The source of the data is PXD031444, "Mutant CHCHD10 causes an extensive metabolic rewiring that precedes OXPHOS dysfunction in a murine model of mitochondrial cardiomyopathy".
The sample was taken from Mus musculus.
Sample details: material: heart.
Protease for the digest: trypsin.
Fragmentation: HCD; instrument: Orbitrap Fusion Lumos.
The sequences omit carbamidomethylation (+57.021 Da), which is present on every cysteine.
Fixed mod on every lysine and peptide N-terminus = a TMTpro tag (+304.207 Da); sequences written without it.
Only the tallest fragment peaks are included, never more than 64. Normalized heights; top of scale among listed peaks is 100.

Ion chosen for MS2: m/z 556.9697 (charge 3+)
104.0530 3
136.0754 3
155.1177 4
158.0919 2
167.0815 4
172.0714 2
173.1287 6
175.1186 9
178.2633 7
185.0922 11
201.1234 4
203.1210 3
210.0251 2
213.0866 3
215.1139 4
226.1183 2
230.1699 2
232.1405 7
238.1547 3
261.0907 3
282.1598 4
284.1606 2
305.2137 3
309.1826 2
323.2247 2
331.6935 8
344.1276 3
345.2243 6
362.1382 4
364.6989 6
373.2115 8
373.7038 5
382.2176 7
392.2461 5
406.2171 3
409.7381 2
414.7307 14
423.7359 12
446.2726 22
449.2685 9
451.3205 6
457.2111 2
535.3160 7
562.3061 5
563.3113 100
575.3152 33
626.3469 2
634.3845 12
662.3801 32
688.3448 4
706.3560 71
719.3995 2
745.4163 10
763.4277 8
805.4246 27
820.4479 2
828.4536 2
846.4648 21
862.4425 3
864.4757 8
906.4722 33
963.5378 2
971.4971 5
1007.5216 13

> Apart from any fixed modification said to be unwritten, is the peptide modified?
No reportable modification.

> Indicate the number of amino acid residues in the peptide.
It contains 13 residues.

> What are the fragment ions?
{"imm. M": 104.0530, "y1-17": 158.0919, "int(GN)": 172.0714, "int(VT-28)": 173.1287, "y1": 175.1186, "int(VT)": 201.1234, "y2-17": 215.1139, "y2": 232.1405, "int(ME)": 261.0907, "tag ion": 305.2137, "int(MET-18)": 344.1276, "y3": 345.2243, "int(MET)": 362.1382, "b1": 392.2461, "y4": 446.2726, "b2": 449.2685, "a3": 535.3160, "b3": 563.3113, "y5": 575.3152, "a4": 634.3845, "b4": 662.3801, "y6-18": 688.3448, "y6": 706.3560, "b5-18": 745.4163, "b5": 763.4277, "y7": 805.4246, "b6-18": 846.4648, "b6": 864.4757, "y8": 906.4722, "b7": 963.5378, "y9": 1007.5216}

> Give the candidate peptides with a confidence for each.
SGNVTTVMETIGR
Conf.: confident, 99%

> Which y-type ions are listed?
y1, y2, y3, y4, y5, y6, y7, y8 and y9.

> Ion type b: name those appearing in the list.
b1, b2, b3, b4, b5, b6 and b7.

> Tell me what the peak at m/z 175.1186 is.
The ion observed at m/z 175.1186 is y1. It represents the last residue (R), charge 1+.

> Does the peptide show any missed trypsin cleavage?
Zero.